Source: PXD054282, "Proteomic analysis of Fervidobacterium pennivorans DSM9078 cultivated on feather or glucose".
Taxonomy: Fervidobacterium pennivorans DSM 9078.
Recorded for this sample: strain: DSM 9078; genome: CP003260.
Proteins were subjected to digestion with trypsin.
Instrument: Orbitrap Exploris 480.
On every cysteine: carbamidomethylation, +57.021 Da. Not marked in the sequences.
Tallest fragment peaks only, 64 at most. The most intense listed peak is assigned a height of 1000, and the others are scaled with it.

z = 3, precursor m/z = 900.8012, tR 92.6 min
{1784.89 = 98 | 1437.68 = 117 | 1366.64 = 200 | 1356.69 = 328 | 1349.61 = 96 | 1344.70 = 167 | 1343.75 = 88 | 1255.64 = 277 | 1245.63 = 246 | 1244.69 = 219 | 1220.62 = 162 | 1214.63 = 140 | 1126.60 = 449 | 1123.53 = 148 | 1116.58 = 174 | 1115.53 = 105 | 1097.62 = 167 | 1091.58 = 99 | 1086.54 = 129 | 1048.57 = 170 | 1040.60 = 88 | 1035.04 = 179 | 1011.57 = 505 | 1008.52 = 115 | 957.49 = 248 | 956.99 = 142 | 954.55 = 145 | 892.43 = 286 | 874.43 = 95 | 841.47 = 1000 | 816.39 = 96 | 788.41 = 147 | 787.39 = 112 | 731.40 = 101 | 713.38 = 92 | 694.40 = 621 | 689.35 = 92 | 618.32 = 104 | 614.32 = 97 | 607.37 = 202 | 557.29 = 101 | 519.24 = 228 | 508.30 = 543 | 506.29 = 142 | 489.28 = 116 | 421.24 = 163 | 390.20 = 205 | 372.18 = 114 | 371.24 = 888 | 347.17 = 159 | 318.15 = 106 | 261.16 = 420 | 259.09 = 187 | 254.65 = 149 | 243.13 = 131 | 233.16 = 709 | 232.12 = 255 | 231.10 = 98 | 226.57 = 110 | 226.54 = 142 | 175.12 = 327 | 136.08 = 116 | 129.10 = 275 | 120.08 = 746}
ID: FLEELGVKAEEVTEDGLFSVHPVR, 99%
PTMs: none; Bonds covered: 19 of 23; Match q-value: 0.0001; Protein: NADH:ubiquinone oxidoreductase 24 kD subunit (Ferpe_1121, H9UCH9); Residues: 101-124; Precursor neutral mass: 2699.382 Da
Peak labels:
y7 841.47
y3 371.24
Imm-F 120.08
a2 233.16
y6 694.40
y4 508.30
y9 1011.57
y10 1126.60
b2 261.16
y12 1356.69
y1 175.12
y11 1255.64
y17 2+ iso1 957.49
b11 1245.63
b4 519.24
b3 390.20
y5 607.37
int(EE) 259.09
y19 2+ 1035.04
b12 1344.70
y7 2+ 421.24
y22 2+ 1220.62
y4 2+ 254.65
b7 788.41
y8 954.55
y9 2+ 506.29
y17 2+ 956.99
int(LE) 243.13
int(LEE) 372.18
y20 2+ 1091.58
int(TE) 231.10
y16 1784.89
b5-H2O 614.32
b6 689.35